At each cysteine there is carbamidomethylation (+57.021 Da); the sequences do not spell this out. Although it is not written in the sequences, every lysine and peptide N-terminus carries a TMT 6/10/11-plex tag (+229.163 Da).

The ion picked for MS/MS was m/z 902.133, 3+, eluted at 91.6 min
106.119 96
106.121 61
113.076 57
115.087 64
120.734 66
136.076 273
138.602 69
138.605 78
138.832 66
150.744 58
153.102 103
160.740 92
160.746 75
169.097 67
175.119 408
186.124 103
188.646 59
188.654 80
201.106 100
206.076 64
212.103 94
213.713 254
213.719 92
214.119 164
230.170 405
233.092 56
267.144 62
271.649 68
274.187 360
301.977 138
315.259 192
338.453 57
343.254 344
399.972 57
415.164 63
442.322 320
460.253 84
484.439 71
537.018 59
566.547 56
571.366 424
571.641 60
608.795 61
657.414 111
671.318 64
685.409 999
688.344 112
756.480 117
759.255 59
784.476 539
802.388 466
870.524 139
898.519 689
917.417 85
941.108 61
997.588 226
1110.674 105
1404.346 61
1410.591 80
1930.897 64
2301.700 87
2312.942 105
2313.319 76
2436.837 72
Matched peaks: Y immonium = 136.076; y1 = 175.119; int NV-28 = 186.124; int GGP = 212.103; int NV = 214.119; intact tag = 230.170; y2 = 274.187; a1 = 315.259; b1 = 343.254; int PMGE = 415.164; b2 = 442.322; y4 = 460.253; b3 = 571.366; a4 = 657.414; y6-17 = 671.318; b4 = 685.409; y6 = 688.344; a5 = 756.480; b5 = 784.476; y8 = 802.388; a6 = 870.524; b6 = 898.519; y9 = 917.417; b7 = 997.588; b8 = 1110.674; y13 = 1410.591
Leading candidate: IVENVNVIIATYNDDGGPMGEVR
ID confidence: very strong
Runners-up: none
Mods: only the fixed ones
Chemical formula: C114[13C]4H191N30[15N]O39S
Monoisotopic mass: 2703.3741 Da
Intensity explained: 70%
From protein: Eukaryotic translation elongation factor 2 (eEF2, P13060)
Location: 185-207
Species: Drosophila melanogaster

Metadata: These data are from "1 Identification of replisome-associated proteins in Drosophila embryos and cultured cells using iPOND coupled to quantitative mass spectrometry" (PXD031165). This one is from Drosophila melanogaster. Conditions of this sample: material: whole embryos; time: 3-5 h after egg laying (post-MZT); extract: iPOND streptavidin pull-down of EdU-labelled nascent chromatin; multiplexed conditions: EdU pulse and thymidine chase replicates. The sample was digested using trypsin. Fragmentation type: HCD.